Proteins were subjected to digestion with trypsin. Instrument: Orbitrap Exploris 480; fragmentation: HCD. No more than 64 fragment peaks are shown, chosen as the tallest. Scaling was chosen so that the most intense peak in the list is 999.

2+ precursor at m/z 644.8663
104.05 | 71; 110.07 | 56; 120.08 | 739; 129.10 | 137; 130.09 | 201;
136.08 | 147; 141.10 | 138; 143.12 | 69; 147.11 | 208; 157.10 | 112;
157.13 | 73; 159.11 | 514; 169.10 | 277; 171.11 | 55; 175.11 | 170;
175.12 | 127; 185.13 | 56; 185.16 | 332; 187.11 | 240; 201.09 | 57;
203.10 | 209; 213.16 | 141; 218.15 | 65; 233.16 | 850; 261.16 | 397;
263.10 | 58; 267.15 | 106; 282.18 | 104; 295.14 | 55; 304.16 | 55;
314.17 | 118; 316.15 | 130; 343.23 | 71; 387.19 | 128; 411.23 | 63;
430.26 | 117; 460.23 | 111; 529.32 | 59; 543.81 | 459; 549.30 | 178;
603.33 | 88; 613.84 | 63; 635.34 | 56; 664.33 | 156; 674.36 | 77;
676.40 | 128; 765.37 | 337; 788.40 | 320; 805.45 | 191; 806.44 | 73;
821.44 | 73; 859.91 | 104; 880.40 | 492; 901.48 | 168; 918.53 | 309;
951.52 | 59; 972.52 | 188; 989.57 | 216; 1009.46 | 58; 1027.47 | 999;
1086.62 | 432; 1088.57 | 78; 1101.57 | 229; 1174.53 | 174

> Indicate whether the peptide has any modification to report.
No.

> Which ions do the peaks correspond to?
imm F = 120.08, y1-H2O+ = 129.10, y1-NH3+ = 130.09, y1+ = 147.11, a2+ = 175.11, b2+ = 203.10, int. PAL = 282.18, int. ALE = 314.17, y3+ = 343.23, int. PALE = 411.23, y4+ = 430.26, y10++ = 543.81, y6+ = 676.40, y7+ = 805.45, y8+ = 918.53, y9+ = 989.57, y10+ = 1086.62

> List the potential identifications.
TTPALEFVSPVK
Reliability: 90%
Further peaks fit a co-eluting peptide: SVEAINAWIER (2+, m/z 644.34): b2+ = 187.11, y2+ = 304.16, b3+ = 316.15, b4+ = 387.19, y5+ = 674.36, y6+ = 788.40, y7+ = 901.48, y8+ = 972.52, y9+ = 1101.57